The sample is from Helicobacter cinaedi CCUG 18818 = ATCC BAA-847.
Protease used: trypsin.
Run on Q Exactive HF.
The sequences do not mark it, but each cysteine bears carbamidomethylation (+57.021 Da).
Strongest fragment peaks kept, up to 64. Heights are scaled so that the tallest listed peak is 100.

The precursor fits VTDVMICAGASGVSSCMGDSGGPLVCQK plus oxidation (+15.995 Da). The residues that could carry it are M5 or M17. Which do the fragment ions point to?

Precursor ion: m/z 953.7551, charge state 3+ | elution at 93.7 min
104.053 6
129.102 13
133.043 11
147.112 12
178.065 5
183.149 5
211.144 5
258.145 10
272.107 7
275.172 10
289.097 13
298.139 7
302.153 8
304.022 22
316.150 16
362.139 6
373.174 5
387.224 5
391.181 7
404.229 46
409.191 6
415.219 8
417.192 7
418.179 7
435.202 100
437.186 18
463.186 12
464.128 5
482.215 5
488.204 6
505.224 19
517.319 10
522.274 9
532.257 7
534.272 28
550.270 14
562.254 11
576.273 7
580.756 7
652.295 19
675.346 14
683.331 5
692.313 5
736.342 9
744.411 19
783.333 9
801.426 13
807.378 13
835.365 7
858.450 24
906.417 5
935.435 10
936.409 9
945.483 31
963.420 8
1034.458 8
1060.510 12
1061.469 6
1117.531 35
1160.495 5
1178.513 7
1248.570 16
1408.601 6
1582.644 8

It sits on M5: VTDVM(ox)ICAGASGVSSCMGDSGGPLVCQK. Take b5 at 562.254, b6 at 675.346 and y12 at 1248.570: this evidence fits M5 and not M17.

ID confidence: confident, 99%
Interpreted peaks: y1 = 147.112, y2 = 275.172, y3 = 435.202, y4 = 534.272, y6 = 744.411, y7 = 801.426, y8 = 858.450, y9 = 945.483, y10 = 1060.510, y11 = 1117.531, y12 = 1248.570, y13 = 1408.601, y15 = 1582.644, b3 = 316.150, b4 = 415.219, b5 = 562.254, b6 = 675.346, b7 = 835.365, b8 = 906.417, b9 = 963.420, b10 = 1034.458, b12 = 1178.513, y1-H2O = 129.102, y2-NH3 = 258.145, y3-H2O = 417.192, y3-NH3 = 418.179, y11-H2O(2+) = 550.270, y15-NH3(2+) = 783.333, b3-H2O = 298.139, b12-H2O = 1160.495, a4 = 387.224, a7 = 807.378, a9 = 935.435, int(PL-CO) = 183.149, int(PL) = 211.144, int(CQ) = 289.097, int(DVM(ox)) = 362.139, int(TDVM(ox)) = 463.186, int(CMGD) = 464.128, immonium M = 104.053, immonium C(cam) = 133.043